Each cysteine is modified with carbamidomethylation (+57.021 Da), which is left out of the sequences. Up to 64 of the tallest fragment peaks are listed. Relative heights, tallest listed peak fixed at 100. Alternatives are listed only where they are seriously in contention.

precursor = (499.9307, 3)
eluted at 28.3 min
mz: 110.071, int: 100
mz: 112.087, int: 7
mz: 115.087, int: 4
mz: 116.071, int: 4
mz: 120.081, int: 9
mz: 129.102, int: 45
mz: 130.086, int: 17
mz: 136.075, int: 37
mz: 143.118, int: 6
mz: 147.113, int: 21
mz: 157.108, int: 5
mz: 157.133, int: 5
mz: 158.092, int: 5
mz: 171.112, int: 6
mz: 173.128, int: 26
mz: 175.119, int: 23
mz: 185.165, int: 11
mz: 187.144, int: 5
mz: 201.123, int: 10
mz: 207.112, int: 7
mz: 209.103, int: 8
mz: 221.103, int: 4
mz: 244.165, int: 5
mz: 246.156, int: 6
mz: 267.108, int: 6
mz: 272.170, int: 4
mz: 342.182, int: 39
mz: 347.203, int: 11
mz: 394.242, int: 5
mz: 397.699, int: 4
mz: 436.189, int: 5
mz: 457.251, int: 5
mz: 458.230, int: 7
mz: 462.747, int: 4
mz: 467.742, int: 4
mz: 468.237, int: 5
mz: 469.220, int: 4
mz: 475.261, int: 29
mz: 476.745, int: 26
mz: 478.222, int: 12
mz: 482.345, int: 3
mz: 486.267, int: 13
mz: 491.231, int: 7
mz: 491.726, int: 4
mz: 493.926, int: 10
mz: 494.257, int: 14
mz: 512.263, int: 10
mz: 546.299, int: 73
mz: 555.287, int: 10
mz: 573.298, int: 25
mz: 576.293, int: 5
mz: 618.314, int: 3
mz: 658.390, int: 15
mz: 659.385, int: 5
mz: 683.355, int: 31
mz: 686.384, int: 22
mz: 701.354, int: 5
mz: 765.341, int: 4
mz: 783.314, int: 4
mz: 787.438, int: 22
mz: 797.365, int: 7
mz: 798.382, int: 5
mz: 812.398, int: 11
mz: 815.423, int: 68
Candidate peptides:
#1 RSIESLEHAQTAR - 0.99
Mods: none; Monoisotopic mass: 1496.7696 Da; Mass error: +0.5 ppm; Explained intensity: 68%; Precursor neutral mass: 1496.770 Da; Stretches of unproven order: R1-E4
Assigned peaks:
mz: 110.071, int: 100 Imm-H
mz: 112.087, int: 7 Imm-R-NH3
mz: 115.087, int: 4 none
mz: 116.071, int: 4 none
mz: 120.081, int: 9 none
mz: 129.102, int: 45 none
mz: 130.086, int: 17 none
mz: 136.075, int: 37 none
mz: 143.118, int: 6 none
mz: 147.113, int: 21 none
mz: 157.108, int: 5 y1-H2O
mz: 157.133, int: 5 none
mz: 158.092, int: 5 y1-NH3
mz: 171.112, int: 6 none
mz: 173.128, int: 26 int(SI-CO)
mz: 175.119, int: 23 y1
mz: 185.165, int: 11 none
mz: 187.144, int: 5 none
mz: 201.123, int: 10 int(SI)
mz: 207.112, int: 7 none
mz: 209.103, int: 8 int(HA)
mz: 221.103, int: 4 none
mz: 244.165, int: 5 none
mz: 246.156, int: 6 y2
mz: 267.108, int: 6 int(EH)
mz: 272.170, int: 4 none
mz: 342.182, int: 39 y6²⁺
mz: 347.203, int: 11 y3
mz: 394.242, int: 5 none
mz: 397.699, int: 4 y7-H2O²⁺
mz: 436.189, int: 5 none
mz: 457.251, int: 5 y4-H2O
mz: 458.230, int: 7 y4-NH3
mz: 462.747, int: 4 none
mz: 467.742, int: 4 b8-H2O²⁺
mz: 468.237, int: 5 none
mz: 469.220, int: 4 none
mz: 475.261, int: 29 y4
mz: 476.745, int: 26 b8²⁺
mz: 478.222, int: 12 none
mz: 482.345, int: 3 none
mz: 486.267, int: 13 b4
mz: 491.231, int: 7 none
mz: 491.726, int: 4 none
mz: 493.926, int: 10 precursor-H2O³⁺
mz: 494.257, int: 14 precursor-NH3³⁺
mz: 512.263, int: 10 b9²⁺
mz: 546.299, int: 73 y5
mz: 555.287, int: 10 b5-H2O
mz: 573.298, int: 25 b5
mz: 576.293, int: 5 b10²⁺
mz: 618.314, int: 3 none
mz: 658.390, int: 15 a6
mz: 659.385, int: 5 none
mz: 683.355, int: 31 y6
mz: 686.384, int: 22 b6
mz: 701.354, int: 5 none
mz: 765.341, int: 4 none
mz: 783.314, int: 4 none
mz: 787.438, int: 22 none
mz: 797.365, int: 7 none
mz: 798.382, int: 5 none
mz: 812.398, int: 11 y7
mz: 815.423, int: 68 b7

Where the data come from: Calculus (<10 mg) decalcified with EDTA (Tryps-IN protocol); EDTA supernatant and washed pellet fractions digested with trypsin and Lys-C, C18 StageTip cleanup; LC-MS/MS on Orbitrap Q Exactive Plus. Proteolysis was carried out with trypsin. Setup: Q Exactive Plus, HCD.